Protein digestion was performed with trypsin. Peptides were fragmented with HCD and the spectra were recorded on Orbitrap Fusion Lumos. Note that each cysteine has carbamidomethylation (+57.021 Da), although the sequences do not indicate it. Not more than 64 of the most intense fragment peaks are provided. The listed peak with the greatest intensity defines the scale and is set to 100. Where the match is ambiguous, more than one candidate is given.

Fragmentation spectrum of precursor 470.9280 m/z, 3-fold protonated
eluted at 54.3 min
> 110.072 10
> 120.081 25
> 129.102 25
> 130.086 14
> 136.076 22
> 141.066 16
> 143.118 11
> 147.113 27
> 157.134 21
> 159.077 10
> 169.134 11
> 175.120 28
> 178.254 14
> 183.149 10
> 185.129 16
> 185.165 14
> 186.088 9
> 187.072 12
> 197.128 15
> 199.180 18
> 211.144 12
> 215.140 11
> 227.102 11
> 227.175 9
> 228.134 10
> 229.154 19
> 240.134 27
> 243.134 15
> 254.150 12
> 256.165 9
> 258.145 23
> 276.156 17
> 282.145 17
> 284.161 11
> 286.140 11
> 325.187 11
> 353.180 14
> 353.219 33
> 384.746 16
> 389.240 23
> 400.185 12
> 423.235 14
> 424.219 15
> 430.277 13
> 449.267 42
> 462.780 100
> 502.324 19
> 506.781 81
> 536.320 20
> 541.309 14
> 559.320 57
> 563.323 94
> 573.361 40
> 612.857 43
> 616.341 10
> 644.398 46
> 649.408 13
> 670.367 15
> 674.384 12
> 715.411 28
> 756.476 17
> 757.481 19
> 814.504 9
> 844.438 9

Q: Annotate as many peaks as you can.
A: 175.120 (y1 +R) | 384.746 (y7(2+)) | 449.267 (y8(2+) +E) | 506.781 (y9(2+) +D) | 563.323 (y10(2+) +L) | 612.857 (y11(2+) +V) | 670.367 (y12(2+) +D) | 187.072 (b2 +AD) | 286.140 (b3 +V) | 159.077 (a2) | 258.145 (a3)

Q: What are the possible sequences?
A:
- ADVLDEALVRPGR - 99%
Further peaks fit a co-eluting peptide: QGLAAILEK, 2+, precursor 471.79. Ions: 147.113 (y1) | 186.088 (b2) | 276.156 (y2) | 389.240 (y3) | 502.324 (y4) | 573.361 (y5) | 644.398 (y6) | 757.481 (y7) | 814.504 (y8)